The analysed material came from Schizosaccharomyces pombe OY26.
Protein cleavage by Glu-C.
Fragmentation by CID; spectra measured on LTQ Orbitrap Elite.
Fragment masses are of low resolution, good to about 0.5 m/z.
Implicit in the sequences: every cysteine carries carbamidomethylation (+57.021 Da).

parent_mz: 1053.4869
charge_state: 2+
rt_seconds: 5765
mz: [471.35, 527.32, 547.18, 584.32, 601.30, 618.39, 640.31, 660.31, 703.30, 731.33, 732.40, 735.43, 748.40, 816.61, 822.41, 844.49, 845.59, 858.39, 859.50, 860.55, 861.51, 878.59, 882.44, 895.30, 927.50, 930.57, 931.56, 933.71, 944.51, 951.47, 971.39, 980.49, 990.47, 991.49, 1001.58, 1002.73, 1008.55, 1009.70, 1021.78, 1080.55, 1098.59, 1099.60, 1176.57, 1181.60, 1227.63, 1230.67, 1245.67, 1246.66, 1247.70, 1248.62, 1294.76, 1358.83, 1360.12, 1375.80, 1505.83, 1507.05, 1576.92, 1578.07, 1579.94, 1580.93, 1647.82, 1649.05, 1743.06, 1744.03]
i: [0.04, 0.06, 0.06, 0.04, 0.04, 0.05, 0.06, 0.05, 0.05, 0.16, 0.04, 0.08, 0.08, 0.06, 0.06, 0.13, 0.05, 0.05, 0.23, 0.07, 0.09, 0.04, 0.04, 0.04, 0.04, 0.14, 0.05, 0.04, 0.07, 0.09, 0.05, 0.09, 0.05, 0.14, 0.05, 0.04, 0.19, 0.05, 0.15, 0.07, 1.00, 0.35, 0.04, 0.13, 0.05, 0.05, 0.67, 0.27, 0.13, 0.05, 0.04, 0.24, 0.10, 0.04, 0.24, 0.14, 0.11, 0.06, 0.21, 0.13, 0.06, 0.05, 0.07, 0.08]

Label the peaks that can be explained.
y4+ at 527.32; b6-NH3+ at 584.32; b6+ at 601.30; y6+ or b7-NH3+ at 731.33; b7+ at 748.40; b8-NH3+ at 844.49; b8-NH3+ iso1 at 845.59; y7+ at 859.50; y7+ iso1 at 860.55; b8+ at 861.51; y8+ at 930.57; y8+ iso1 at 931.56; b9-H2O+ at 990.47; b9-NH3+ at 991.49; y9+ at 1001.58; y9+ iso1 at 1002.73; b9+ at 1008.55; b9+ iso1 at 1009.70; y10-H2O+ at 1080.55; y10+ at 1098.59; y10+ iso1 at 1099.60; b11+ at 1176.57; y11-H2O+ at 1227.63; b12-NH3+ at 1230.67; y11+ at 1245.67; y11+ iso1 at 1246.66; y12+ at 1358.83; b13+ at 1375.80; y13+ at 1505.83; y14+ at 1576.92; y14+ iso1 at 1578.07; b15+ at 1579.94; b15+ iso1 at 1580.93; y15+ at 1647.82; b16+ at 1743.06; b16+ iso1 at 1744.03

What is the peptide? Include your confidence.
ALNCAAFIM(ox)PAAKGFYSEE
Assignment confidence: very high

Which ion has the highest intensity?
You are looking at y10+ at m/z 1098.59, which corresponds to the last 10 residues (PAAKGFYSEE), charge 1+.

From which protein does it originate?
Probable pyruvate decarboxylase Pdc101 (pdc101, Q92345), residues 241 to 259.